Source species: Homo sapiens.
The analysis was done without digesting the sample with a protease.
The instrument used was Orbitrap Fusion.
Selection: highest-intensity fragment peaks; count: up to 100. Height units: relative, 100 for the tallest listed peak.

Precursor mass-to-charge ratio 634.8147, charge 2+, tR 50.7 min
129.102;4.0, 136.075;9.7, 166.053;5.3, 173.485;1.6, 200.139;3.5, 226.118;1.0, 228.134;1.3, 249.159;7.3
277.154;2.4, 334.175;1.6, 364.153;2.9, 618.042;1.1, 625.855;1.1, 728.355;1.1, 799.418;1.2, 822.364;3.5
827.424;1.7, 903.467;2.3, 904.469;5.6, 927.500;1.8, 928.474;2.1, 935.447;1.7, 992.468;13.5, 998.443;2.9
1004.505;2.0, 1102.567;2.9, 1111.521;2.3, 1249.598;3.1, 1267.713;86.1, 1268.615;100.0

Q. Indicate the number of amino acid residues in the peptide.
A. It has 11 residues.

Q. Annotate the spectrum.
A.
- 166.053: y1 +M(+15.99)
- 822.364: y7
- 935.447: y8 +L
- 992.468: y9 +G
- 277.154: b2 +YL
- 334.175: b3 +G
- 1004.505: b9
- 928.474: y9-CH4SO
- 249.159: a2
- 1268.615: precursor
- 136.075: immonium Y

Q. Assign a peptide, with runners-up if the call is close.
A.
  YLGLDKEGQVM(+15.99) (confidence 0.99)

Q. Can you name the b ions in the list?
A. b2, b3 and b9.

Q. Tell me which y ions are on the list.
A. y1, y7, y8 and y9.

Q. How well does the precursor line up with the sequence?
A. Theoretical m/z = 634.8132, thus error = +2.4 ppm.

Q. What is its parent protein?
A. Fibroblast growth factor 11 (FGF11, Q92914), residues 172 to 182.